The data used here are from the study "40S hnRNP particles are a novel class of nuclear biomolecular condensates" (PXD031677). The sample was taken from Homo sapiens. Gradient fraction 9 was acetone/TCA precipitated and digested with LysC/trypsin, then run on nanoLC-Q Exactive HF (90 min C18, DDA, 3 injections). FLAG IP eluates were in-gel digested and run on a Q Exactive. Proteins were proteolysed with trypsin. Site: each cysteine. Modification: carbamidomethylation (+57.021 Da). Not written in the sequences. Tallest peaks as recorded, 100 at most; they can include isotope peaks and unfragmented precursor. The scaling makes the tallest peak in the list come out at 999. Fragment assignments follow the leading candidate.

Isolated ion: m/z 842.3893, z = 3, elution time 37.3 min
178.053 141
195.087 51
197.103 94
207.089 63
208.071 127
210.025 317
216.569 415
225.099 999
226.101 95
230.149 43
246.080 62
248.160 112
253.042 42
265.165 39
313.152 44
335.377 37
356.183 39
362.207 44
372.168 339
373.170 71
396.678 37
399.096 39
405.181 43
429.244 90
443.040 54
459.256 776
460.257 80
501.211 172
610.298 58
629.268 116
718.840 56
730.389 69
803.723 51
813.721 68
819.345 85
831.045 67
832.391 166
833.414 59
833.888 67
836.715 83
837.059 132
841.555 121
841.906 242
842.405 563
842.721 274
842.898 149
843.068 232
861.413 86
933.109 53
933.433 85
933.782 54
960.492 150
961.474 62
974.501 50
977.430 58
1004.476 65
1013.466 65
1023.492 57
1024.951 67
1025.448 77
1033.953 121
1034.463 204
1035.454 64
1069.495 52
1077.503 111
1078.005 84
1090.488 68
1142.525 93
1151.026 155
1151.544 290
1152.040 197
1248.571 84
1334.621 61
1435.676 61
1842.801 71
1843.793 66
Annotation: a2 = 197.103, b2-H2O = 207.089, b2 = 225.099, b2 isotope = 226.101, y2-H2O = 230.149, y2 = 248.160, internal-PNT = 313.152, y3 = 362.207, b3 = 372.168, b3 isotope = 373.170, y4 = 459.256, y4 isotope = 460.257, b4 = 501.211, y10(2+) = 610.298, b5 = 629.268, y6 = 730.389, b6 = 819.345, parent-NH3(3+) = 836.715, y7 = 861.413, y8 = 960.492, b8 = 977.430, y17-NH3(2+) = 1004.476, b17-H2O(2+) = 1024.951, b17-H2O(2+) isotope = 1025.448, b17(2+) = 1033.953, b17(2+) isotope = 1034.463, y18(2+) = 1077.503, y18(2+) isotope = 1078.005, b9 = 1090.488, y19-NH3(2+) = 1142.525, y19(2+) = 1151.026, y11 = 1334.621, y12 = 1435.676
What it could be: {"SHFEQW(+3.99)GTLTDCVVMRDPNTK": 0.90}
Mods: oxidation to kynurenine on W6; Calculated monoisotopic mass: 2524.1475 Da; Precursor mass error: -0.6 ppm; Order not fixed by the main ion series: S1-H2, G7-T8, C12-V13, R16-D17, T20-K21